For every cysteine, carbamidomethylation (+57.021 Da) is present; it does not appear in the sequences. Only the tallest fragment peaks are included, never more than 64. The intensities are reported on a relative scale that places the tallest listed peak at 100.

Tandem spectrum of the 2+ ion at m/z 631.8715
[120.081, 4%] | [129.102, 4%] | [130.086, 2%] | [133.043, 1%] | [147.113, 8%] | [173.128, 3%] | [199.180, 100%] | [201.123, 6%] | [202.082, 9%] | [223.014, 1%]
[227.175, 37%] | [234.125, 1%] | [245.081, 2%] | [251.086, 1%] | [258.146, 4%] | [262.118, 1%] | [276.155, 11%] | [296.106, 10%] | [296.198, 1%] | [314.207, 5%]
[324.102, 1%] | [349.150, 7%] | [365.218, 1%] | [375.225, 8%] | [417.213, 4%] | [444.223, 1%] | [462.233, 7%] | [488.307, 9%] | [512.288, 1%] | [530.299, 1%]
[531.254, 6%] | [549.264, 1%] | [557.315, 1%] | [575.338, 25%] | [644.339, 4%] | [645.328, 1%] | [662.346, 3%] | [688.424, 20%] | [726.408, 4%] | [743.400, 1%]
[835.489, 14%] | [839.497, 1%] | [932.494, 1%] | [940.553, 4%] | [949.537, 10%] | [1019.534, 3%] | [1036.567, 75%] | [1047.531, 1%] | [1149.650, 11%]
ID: ILSNFLSLVEK
Confidence: almost certain
Also possible: -
Molecular formula: C59H99N13O17; Monoisotopic mass: 1261.7282 Da; Explained intensity: 88%; Backbone bonds with an ion: 10 of 10; Protein: anthranilate synthase (trpG, A0A060HGM2); Taxon: Nitrososphaera viennensis; Observed mass: 1261.728 Da
Annotated peaks:
immonium F: 120.081
y(1)-H2O: 129.102
y(1)-NH3: 130.086
y(1): 147.113
int LS-CO: 173.128
a(2): 199.180
int LS: 201.123
int SN: 202.082
b(2): 227.175
int NF-CO: 234.125
y(2)-H2O: 258.146
int NF: 262.118
y(2): 276.155
b(3)-H2O: 296.198
b(3): 314.207
int SNF: 349.150
y(3): 375.225
int LSNF: 462.233
y(4): 488.307
y(5): 575.338
y(6): 688.424
y(7): 835.489
y(8): 949.537
y(9)-NH3: 1019.534
y(9): 1036.567
y(10): 1149.650

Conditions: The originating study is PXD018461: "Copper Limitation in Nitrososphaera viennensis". Species sampled: Nitrososphaera viennensis EN76. The peptides come from proteins digested with trypsin. Acquired on Q Exactive Plus. The software merged each recognised isotope cluster into one peak at charge 1.